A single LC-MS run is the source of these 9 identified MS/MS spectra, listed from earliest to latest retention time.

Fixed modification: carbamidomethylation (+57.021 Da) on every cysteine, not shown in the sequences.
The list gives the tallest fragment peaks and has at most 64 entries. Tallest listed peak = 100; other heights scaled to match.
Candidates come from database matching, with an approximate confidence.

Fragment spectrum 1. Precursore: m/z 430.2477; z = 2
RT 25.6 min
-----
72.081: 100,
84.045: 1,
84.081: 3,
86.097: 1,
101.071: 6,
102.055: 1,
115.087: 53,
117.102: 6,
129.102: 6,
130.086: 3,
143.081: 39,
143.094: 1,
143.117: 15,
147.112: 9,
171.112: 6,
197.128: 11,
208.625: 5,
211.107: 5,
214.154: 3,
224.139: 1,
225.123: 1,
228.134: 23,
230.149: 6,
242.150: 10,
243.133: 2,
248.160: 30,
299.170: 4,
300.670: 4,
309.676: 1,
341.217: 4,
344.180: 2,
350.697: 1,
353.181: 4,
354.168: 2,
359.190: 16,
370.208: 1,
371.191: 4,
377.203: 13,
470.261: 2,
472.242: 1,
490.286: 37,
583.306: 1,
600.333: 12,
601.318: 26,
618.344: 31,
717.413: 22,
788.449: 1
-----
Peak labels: 147.11: y1 | 248.16: y2 | 377.20: y3 | 490.29: y4 | 618.34: y5 | 309.68: y5(2+) | 717.41: y6 | 788.45: y7 | 143.08: b2 | 242.15: b3 | 370.21: b4 | 129.10: y1-H2O | 130.09: y1-NH3 | 230.15: y2-H2O | 359.19: y3-H2O | 600.33: y5-H2O | 601.32: y5-NH3 | 300.67: y5-H2O(2+) | 350.70: y6-NH3(2+) | 224.14: b3-H2O | 353.18: b4-NH3 | 115.09: a2 | 214.15: a3 | 143.12: internal AV-CO | 171.11: internal AV | 225.12: internal IE-H2O | 228.13: internal VQ | 243.13: internal IE | 299.17: internal AVQ | 341.22: internal VQI | 344.18: internal IET | 371.19: internal QIE | 470.26: internal VQIE | 472.24: internal QIET | 72.08: imm V | 84.05: imm E-H2O | 84.08: imm K-NH3 | 86.10: imm L/I | 101.07: imm Q | 102.06: imm E
Assignment: AAVQIETK
Match confidence: 99%
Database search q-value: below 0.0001 | Residues the ladder does not order: none

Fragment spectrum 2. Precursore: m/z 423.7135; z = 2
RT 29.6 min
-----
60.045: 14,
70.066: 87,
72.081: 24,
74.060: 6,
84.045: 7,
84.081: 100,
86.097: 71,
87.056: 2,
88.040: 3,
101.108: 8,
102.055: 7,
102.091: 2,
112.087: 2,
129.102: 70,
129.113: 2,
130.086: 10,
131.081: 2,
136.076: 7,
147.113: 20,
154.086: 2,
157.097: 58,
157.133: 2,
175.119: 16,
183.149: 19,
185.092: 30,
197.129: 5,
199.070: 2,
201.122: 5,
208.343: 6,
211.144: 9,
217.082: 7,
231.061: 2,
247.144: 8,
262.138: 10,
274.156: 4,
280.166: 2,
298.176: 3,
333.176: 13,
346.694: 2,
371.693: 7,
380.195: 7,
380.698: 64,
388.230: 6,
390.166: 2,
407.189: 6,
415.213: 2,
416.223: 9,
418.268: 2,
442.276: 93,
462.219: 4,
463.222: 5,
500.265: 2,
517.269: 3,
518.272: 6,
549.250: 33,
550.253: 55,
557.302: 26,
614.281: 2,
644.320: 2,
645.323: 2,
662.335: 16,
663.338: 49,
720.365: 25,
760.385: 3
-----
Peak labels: 147.11: y1 | 262.14: y2 | 333.18: y3 | 462.22: y4 | 549.25: y5 | 662.34: y6 | 380.20: y7(2+) | 185.09: b2 | 298.18: b3 | 129.10: y1-H2O | 130.09: y1-NH3 | 644.32: y6-H2O | 280.17: b3-H2O | 60.05: a1 | 157.10: a2 | 70.07: imm P | 84.05: imm E-H2O | 84.08: imm K-NH3 | 86.10: imm L/I | 88.04: imm D | 101.11: imm K | 102.06: imm E
Assignment: SPLSEADK
Match confidence: 99%
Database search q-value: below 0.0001 | Residues the ladder does not order: none

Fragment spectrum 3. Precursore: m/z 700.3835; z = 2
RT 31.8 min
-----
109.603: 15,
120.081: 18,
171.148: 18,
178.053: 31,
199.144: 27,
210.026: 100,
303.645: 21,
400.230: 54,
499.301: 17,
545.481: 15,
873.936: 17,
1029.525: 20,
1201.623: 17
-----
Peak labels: 400.23: y4 | 499.30: y5 | 1029.53: y11 | 1201.62: y13 | 199.14: b2 | 171.15: a2
Assignment: VVATGSTDVAVPAGR
Match confidence: 90%
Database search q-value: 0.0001 | Residues the ladder does not order: A3-T4, G5-A10, P12-R15

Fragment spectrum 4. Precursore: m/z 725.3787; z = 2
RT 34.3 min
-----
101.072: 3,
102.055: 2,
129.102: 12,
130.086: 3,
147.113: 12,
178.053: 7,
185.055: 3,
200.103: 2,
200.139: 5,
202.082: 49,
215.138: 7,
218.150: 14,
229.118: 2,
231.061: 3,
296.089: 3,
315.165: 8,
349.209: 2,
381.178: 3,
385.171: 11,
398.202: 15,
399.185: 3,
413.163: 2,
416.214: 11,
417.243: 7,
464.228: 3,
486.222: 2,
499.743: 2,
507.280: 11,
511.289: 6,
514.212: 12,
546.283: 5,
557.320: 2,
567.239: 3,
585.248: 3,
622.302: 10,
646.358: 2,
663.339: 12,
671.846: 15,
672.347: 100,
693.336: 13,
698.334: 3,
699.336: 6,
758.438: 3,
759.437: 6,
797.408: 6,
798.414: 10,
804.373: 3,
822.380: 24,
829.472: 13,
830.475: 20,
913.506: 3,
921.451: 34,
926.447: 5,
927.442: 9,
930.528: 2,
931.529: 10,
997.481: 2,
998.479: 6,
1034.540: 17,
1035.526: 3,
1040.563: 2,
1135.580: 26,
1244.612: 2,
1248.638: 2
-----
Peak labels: 147.11: y1 | 349.21: y3 | 507.28: y5 | 622.30: y6 | 693.34: y7 | 822.38: y8 | 921.45: y9 | 1034.54: y10 | 1135.58: y11 | 202.08: b2 | 315.17: b3 | 416.21: b4 | 129.10: y1-H2O | 130.09: y1-NH3 | 804.37: y8-H2O | 185.06: b2-NH3 | 398.20: b4-H2O | 399.19: b4-NH3 | 511.29: b5-H2O | 926.45: b9-NH3 | 215.14: internal IT | 229.12: internal VE | 102.06: imm E
Assignment: SNITLVEADGTTTK
Match confidence: 99%
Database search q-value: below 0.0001 | Residues the ladder does not order: S1-N2, G10-T11

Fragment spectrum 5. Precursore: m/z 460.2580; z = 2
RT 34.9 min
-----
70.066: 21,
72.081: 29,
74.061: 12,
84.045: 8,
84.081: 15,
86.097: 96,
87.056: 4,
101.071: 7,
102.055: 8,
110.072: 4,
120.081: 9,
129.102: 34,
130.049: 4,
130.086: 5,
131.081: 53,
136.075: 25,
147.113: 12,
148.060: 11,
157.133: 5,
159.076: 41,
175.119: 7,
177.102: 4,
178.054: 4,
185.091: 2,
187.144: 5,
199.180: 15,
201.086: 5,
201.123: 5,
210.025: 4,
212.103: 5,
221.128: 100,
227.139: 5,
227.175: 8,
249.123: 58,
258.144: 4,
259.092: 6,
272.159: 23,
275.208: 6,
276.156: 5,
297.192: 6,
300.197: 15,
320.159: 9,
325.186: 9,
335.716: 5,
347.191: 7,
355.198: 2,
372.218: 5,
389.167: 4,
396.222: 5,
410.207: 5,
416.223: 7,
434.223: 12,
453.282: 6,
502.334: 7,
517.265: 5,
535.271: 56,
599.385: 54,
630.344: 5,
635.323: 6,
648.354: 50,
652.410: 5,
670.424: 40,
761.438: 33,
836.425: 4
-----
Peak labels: 147.11: y1 | 276.16: y2 | 347.19: y3 | 434.22: y4 | 535.27: y5 | 648.35: y6 | 761.44: y7 | 159.08: b2 | 272.16: b3 | 129.10: y1-H2O | 130.09: y1-NH3 | 258.14: y2-H2O | 517.27: y5-H2O | 630.34: y6-H2O | 372.22: y7-H2O(2+) | 131.08: a2 | 389.17: internal TSAE | 74.06: imm T | 84.05: imm E-H2O | 84.08: imm K-NH3 | 86.10: imm L/I | 102.06: imm E
Assignment: SALLTSAEK
Match confidence: 99%
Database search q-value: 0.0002 | Residues the ladder does not order: S1-A2
Further peaks fit a co-eluting peptide: TFAPGGLKK (2+, m/z 459.77): 249.12: b2 | 275.21: y2 | 320.16: b3 | 502.33: y5 | 599.39: y6 | 670.42: y7

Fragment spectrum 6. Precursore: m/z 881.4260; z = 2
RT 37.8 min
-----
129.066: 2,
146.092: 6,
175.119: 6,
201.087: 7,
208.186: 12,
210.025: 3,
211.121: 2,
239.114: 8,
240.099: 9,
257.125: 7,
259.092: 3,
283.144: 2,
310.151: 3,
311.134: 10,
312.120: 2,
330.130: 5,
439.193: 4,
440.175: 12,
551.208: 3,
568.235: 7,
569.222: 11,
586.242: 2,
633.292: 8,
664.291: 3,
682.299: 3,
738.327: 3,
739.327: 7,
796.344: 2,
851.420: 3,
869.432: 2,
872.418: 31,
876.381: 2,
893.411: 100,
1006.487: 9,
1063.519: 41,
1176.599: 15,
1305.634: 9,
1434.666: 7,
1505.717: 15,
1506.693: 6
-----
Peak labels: 175.12: y1 | 633.29: y6 | 796.34: y7 | 893.41: y8 | 1006.49: y9 | 1063.52: y10 | 1176.60: y11 | 1305.63: y12 | 1434.67: y13 | 1505.72: y14 | 257.13: b2 | 586.24: b5 | 869.43: b8 | 876.38: y8-NH3 | 239.11: b2-H2O | 240.10: b2-NH3 | 310.15: b3-H2O | 311.13: b3-NH3 | 439.19: b4-H2O | 440.18: b4-NH3 | 568.24: b5-H2O | 569.22: b5-NH3 | 682.30: b6-NH3 | 738.33: b7-H2O | 739.33: b7-NH3 | 851.42: b8-H2O | 872.42: precursor-H2O(2+) | 201.09: internal AE | 259.09: internal EE | 330.13: internal AEE
Assignment: QQAEELGLPYGSGQER
Match confidence: 99%
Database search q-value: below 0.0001 | Residues the ladder does not order: G11-E15

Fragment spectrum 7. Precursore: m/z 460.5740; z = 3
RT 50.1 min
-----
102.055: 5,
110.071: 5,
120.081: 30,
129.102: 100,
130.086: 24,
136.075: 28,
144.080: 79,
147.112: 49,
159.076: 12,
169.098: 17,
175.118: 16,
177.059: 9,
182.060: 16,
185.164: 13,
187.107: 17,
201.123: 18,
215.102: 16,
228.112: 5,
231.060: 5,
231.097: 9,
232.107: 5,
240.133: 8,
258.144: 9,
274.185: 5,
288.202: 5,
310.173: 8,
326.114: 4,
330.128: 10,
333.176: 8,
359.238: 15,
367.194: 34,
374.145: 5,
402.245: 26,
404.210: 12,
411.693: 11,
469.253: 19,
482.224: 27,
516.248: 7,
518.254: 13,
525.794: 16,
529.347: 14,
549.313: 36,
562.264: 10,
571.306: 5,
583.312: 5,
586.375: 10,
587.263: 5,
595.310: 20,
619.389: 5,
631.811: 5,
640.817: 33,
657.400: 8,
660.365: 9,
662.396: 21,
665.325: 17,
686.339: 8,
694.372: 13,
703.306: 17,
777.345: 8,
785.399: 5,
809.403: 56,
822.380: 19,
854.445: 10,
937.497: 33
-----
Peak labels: 147.11: y1 | 310.17: y2 | 367.19: y3 | 482.22: y4 | 595.31: y5 | 694.37: y6 | 809.40: y7 | 937.50: y8 | 469.25: y8(2+) | 525.79: y9(2+) | 583.31: y10(2+) | 640.82: y11(2+) | 215.10: b2 | 330.13: b3 | 571.31: b5 | 686.34: b6 | 785.40: b7 | 129.10: y1-H2O | 130.09: y1-NH3 | 631.81: y11-H2O(2+) | 187.11: a2 | 136.08: imm Y
Assignment: VDDIKDVLDGYK
Match confidence: 99%
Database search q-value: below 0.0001 | Residues the ladder does not order: none

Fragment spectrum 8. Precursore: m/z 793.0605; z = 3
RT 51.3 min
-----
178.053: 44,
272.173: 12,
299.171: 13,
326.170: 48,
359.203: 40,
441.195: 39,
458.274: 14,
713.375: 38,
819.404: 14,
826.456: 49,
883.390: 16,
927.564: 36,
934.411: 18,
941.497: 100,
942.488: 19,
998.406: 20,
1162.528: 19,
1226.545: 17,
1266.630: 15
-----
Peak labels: 272.17: y2 | 359.20: y3 | 458.27: y4 | 883.39: y7 | 998.41: y8 | 1226.55: y10 | 713.38: b7 | 826.46: b8 | 941.50: b9 | 1162.53: y10-CH4SO | 326.17: internal IDP | 441.20: internal DPLD
Assignment: KGGEVELIDPLDIDYM[+15.9949]DVSPR
Match confidence: 90%
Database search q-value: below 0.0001 | Residues the ladder does not order: K1-L7, P10-L11, D12-I13, Y15-D17, P20-R21

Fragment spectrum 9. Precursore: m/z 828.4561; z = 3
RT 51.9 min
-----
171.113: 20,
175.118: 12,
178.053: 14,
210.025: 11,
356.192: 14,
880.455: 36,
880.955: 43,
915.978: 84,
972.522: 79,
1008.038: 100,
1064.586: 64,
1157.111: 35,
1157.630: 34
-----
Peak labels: 175.12: y1 | 880.46: y16(2+) | 915.98: y17(2+) | 972.52: y18(2+) | 1008.04: y19(2+) | 1064.59: y20(2+) | 1157.11: y22(2+) | 171.11: b2 | 356.19: b4 | 880.96: y16(2+) isotope
Assignment: AVGQLALATETVSEADRIEVIAAR
Match confidence: 90%
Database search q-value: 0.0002 | Residues the ladder does not order: A1-V2, G3-Q4, T9-A23

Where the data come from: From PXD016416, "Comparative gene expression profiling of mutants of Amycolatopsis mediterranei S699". Species of origin: Amycolatopsis mediterranei S699. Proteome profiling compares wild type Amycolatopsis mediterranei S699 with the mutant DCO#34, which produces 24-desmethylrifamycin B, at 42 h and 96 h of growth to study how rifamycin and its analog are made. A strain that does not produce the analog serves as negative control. Sample details: material: cells. The digest was prepared with trypsin. Instrument for these spectra: Q Exactive.